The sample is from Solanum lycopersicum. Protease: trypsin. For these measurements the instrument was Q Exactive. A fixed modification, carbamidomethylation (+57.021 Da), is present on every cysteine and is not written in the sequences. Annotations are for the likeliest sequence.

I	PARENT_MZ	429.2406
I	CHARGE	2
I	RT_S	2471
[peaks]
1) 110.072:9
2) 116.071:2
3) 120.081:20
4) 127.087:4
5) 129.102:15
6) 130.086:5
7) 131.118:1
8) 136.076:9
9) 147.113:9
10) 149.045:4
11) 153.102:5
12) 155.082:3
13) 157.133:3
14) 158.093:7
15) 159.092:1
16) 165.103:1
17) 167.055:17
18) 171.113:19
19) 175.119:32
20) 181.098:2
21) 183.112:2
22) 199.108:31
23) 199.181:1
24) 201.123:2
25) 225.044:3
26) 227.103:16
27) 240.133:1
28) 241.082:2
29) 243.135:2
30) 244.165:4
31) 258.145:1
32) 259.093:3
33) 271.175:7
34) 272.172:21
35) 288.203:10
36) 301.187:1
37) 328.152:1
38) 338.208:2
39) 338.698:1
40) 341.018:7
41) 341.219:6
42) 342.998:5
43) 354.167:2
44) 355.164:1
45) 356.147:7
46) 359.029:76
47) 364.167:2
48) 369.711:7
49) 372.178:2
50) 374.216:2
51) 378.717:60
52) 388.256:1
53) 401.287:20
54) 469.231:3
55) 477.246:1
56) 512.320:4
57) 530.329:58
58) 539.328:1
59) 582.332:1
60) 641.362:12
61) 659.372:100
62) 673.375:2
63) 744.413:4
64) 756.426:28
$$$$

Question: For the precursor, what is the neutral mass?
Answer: 856.467 Da, which is the difference m/z − 1.00728 multiplied by 2.

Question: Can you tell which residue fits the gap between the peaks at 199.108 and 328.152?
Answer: The spacing of 129.044 matches glutamate (E), whose residue mass is 129.043.

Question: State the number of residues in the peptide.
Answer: Residues: 7.

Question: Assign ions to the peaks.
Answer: y1 175.119, y2 288.203, y3 401.287, y4 530.329, y5 659.372, y6 756.426, y6(2+) 378.717, b2 199.108, b3 328.152, y1-NH3 158.093, y2-NH3 271.175, y4-H2O 512.320, y5-H2O 641.362, y6-H2O(2+) 369.711, b2-H2O 181.098, a2 171.113, internal PE 227.103, internal EE-H2O 241.082, internal EI 243.135, internal EE 259.093, internal EEI-H2O 354.167, internal PEE 356.147, internal EEI 372.178, internal PEEI 469.231

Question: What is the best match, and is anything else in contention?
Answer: TPEEILR (confidence 99%)

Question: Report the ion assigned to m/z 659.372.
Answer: For m/z 659.372, the assignment is y5: the last 5 residues (EEILR), charge 1+.

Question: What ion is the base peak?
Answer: The peak at m/z 659.372 comes from y5, that is, the last 5 residues (EEILR), charge 1+.

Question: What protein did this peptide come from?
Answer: Uncharacterized protein (A0A3Q7ENG6), residues 289 to 295 (shared; other genes: 1).

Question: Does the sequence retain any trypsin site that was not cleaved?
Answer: Missed cleavages: none.